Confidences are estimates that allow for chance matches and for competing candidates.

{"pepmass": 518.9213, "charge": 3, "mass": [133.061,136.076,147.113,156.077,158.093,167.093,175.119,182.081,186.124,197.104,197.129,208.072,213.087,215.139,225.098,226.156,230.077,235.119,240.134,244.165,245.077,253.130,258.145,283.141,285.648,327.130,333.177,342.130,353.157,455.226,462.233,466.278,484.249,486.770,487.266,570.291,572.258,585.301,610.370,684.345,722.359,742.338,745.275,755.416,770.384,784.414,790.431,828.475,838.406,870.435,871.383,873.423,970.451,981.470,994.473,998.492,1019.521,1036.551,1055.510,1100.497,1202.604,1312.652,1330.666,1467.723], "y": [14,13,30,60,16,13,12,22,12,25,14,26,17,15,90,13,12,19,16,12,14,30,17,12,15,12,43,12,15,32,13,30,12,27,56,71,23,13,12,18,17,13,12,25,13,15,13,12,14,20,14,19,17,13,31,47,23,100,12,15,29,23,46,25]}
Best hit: SHQLERNEIDGEK (prob. 99%)
Modified residues: none
Monoisotopic mass: 1553.7434 Da
Mass error: -0.9 ppm
Share of listed intensity explained: 26%
Bonds covered: 6 of 12
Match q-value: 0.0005
Interpreted peaks:
ion	m/z
y1+	147.113
y3++	167.093
a2+	197.104
b2+	225.098
y2-H2O+	258.145
y3+	333.177
b3+	353.157
b8+	994.473
y10+	1202.604
y11-H2O+	1312.652
y11+	1330.666
y12+	1467.723

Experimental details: The sample analysed here came from Caenorhabditis elegans. The sample: strain: syp-4::ha(ie29); gfp::cosa-1(meIs8); genotype: HA-tagged SYP-4, GFP-tagged COSA-1; material: meiotic nuclei from germline; time: young adult (48 hours after L1); medium: peptone-enriched nematode growth medium with E. coli OP50; treatment: bait: anti-HA antibody (SYP-4::HA); extract: anti-HA immunoprecipitation, in-gel digestion. The protein sample was treated with chymotrypsin for digestion.